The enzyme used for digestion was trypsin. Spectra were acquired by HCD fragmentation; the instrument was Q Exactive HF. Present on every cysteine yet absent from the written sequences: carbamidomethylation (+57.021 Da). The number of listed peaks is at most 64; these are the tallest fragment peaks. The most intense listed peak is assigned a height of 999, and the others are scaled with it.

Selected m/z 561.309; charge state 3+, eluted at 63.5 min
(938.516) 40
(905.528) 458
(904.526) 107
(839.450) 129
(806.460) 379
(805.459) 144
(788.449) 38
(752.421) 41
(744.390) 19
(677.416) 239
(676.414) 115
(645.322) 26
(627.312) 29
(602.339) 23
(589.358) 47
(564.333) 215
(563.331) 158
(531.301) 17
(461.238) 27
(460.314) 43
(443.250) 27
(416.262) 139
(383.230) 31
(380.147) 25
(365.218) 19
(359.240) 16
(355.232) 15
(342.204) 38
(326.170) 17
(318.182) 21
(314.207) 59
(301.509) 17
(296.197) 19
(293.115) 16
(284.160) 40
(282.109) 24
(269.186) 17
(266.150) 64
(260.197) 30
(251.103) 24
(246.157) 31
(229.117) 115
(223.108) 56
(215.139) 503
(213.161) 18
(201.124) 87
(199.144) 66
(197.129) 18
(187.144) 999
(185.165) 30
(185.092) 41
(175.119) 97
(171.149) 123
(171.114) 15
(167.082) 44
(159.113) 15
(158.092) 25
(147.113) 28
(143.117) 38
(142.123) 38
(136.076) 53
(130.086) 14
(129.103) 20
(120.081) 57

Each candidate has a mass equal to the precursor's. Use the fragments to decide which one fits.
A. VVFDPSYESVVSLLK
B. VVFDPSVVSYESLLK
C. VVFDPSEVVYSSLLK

Candidate B. Per candidate, the matched b and y ions number 7 for A, 12 for B and 7 for C.

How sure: very high
Peak assignments:
120.081  imm F
129.103  y1-H2O+
130.086  y1-NH3+
136.076  imm Y
147.113  y1+
171.149  a2+
187.144  y3++
199.144  b2+
260.197  y2+
266.150  internal PSV-H2O
284.160  internal PSV
380.147  internal SYE
383.230  internal PSVV
460.314  y4+
461.238  b4+
589.358  y5+
602.339  y11-H2O++
627.312  b6-H2O+
645.322  b6+
744.390  b7+
752.421  y6+
839.450  y7+
938.516  y8+
Looks chimeric with: TLVELFGLAR [z=2] - y1+ 175.119, b2+ 215.139, y2+ 246.157, b3+ 314.207, y3+ 359.240, y4+ 416.262, b4+ 443.250, y5+ 563.331, y6+ 676.414, y7+ 805.459, y8+ 904.526